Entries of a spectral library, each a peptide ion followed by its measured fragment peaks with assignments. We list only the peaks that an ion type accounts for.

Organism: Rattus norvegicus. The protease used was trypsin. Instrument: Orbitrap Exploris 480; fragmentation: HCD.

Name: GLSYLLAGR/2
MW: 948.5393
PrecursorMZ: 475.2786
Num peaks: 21
136.076 28 Y immonium
143.118 100 a2
157.133 7 LA-CO internal
171.113 41 b2
175.119 16 y1
185.130 5 LA internal
201.124 5 LS internal
223.108 27 SY-CO internal
232.141 13 y2
240.135 10 b3-H2O
251.103 15 SY internal
258.145 14 b3
303.178 33 y3
364.188 10 LSY internal
403.200 6 b4-H2O
416.262 71 y4
466.274 7 parent-H2O^2+
529.346 79 y5
692.409 43 y6
761.434 7 y7-H2O
779.441 98 y7
Match confidence: 0.99